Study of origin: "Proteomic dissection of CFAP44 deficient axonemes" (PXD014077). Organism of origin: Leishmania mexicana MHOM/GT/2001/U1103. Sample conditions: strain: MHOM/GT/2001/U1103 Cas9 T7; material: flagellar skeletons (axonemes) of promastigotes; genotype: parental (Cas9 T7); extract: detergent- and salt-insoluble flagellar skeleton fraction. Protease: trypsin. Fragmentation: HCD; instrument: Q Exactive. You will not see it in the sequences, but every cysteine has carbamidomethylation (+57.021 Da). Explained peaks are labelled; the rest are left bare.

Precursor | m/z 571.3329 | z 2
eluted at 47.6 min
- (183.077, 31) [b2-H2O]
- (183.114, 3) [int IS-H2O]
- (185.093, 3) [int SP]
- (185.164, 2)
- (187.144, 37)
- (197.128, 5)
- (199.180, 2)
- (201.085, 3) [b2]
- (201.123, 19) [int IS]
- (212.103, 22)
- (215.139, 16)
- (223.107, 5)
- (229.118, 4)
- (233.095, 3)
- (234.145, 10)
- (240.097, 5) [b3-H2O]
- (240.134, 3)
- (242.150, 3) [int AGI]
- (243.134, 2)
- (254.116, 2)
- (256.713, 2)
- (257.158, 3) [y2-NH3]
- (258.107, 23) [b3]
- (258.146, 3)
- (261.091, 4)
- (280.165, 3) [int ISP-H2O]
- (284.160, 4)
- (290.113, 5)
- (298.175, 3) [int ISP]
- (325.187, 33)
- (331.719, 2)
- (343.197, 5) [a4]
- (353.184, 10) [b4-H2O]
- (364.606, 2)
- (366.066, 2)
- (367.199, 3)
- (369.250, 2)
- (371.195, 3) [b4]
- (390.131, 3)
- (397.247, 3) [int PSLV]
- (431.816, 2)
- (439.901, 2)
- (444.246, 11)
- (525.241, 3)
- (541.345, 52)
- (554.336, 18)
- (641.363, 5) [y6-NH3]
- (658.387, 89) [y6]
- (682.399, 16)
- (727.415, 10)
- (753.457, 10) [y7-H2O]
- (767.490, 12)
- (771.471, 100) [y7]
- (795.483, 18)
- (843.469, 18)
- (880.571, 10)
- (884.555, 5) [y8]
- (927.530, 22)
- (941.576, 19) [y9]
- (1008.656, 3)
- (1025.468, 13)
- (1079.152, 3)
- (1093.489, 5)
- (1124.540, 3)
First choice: EAGIISPSLVR (prob. 0.90)
Molecular formula: C50H88N14O16 | Theoretical neutral mass: 1140.6503 Da | Precursor mass error: +0.9 ppm | Intensity explained: 47% | Protein match: ATP-dependent RNA helicase (LMXM_21_0610, E9AV28) | Location: 286-296 | Precursor neutral mass: 1140.651 Da | Residues the ladder does not order: E1-A2, S6-R11